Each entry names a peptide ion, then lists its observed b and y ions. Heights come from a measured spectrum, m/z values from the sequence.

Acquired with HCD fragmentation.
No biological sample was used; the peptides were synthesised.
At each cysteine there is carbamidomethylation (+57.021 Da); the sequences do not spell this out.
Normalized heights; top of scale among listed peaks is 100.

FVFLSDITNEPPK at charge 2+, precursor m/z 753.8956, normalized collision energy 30
(147.113 3) y1
(244.166 9) y2
(247.144 78) b2
(341.218 77) y3
(394.213 42) b3
(470.261 6) y4
(507.297 4) b4
(557.293 1) y10^2
(584.304 8) y5
(685.352 22) y6
(709.356 3) b6
(798.436 18) y7
(913.463 22) y8
(1000.495 100) y9
(1113.579 38) y10
(1166.573 2) b10
(1260.647 53) y11

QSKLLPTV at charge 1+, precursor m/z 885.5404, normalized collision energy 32
(216.098 12) b2
(316.187 30) y3
(344.193 21) b3
(429.271 21) y4
(457.277 72) b4
(570.361 100) b5

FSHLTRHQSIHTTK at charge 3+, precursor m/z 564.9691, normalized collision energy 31
(147.113 40) y1
(235.108 10) b2
(248.160 25) y2
(349.208 11) y3
(372.167 32) b3
(440.233 7) b7^2
(485.251 12) b4
(486.267 10) y4
(547.778 14) b9^2
(554.305 8) y9^2
(604.828 57) y10^2
(661.370 100) y11^2
(672.850 26) b11^2
(686.383 12) y6
(729.900 44) y12^2
(773.416 12) y13^2
(773.897 28) b13^2

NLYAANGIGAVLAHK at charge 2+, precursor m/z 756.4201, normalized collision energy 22
(147.113 10) y1
(228.134 34) b2
(284.172 15) y2
(355.209 17) y3
(391.198 52) b3
(462.235 29) b4
(468.293 16) y4
(533.272 16) b5
(561.325 11) y12^2
(567.361 8) y5
(638.398 7) y6
(642.857 100) y13^2
(647.315 12) b6
(683.367 5) b14^2
(695.420 53) y7
(699.399 6) y14^2
(808.504 11) y8
(817.420 17) b8
(865.525 37) y9
(979.568 48) y10
(1044.547 10) b11
(1050.605 59) y11
(1121.643 66) y12
(1157.631 6) b12
(1228.668 6) b13
(1284.706 33) y13
(1365.727 8) b14

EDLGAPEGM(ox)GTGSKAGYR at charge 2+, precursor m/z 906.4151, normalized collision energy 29
(175.119 6) y1
(245.077 12) b2
(338.182 4) y2
(395.204 10) y3
(415.182 12) b4
(466.241 10) y4
(486.219 19) b5
(550.761 6) y11^2
(615.283 6) y12^2
(663.809 100) y13^2
(699.328 17) y14^2
(727.838 19) y15^2
(738.389 6) y7
(784.380 23) y16^2
(896.458 19) y9
(1043.494 4) y10
(1100.515 15) y11
(1326.611 60) y13
(1454.669 8) y15

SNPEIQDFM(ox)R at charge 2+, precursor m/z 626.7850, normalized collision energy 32
(175.119 6) y1
(202.082 31) b2
(299.135 3) b3
(322.154 3) y2
(413.200 2) y6^2
(428.178 7) b4
(469.223 17) y3
(526.247 100) y8^2
(541.262 2) b5
(583.269 6) y9^2
(584.250 23) y4
(712.308 46) y5
(825.392 52) y6
(954.435 23) y7
(1051.488 33) y8

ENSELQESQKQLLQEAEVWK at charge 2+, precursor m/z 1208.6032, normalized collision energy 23
(333.192 100) y2
(432.261 57) y3
(561.303 34) y4
(632.340 43) y5
(701.310 11) b6
(761.383 32) y6
(830.353 31) b7
(889.441 42) y7
(922.481 16) y15^2
(928.455 11) b16^2
(979.023 61) y16^2
(992.977 51) b17^2
(1002.525 19) y8
(1042.511 51) b18^2
(1043.544 12) y17^2
(1087.060 15) y18^2
(1135.550 79) b19^2
(1144.082 33) y19^2
(1173.538 13) b10
(1243.668 42) y10
(1414.681 15) b12
(1527.765 17) b13

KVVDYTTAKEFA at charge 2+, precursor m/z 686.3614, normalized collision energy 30
(228.171 44) b2
(237.123 71) y2
(327.239 41) b3
(366.166 12) y3
(442.266 50) b4
(494.261 47) y4
(565.298 26) y5
(568.303 100) b10^2
(605.329 24) b5
(641.838 62) b11^2
(666.346 18) y6
(706.377 15) b6
(767.393 24) y7
(807.425 18) b7
(878.462 56) b8
(930.457 29) y8
(1006.557 26) b9
(1045.484 29) y9
(1135.599 21) b10
(1144.552 59) y10
(1243.620 18) y11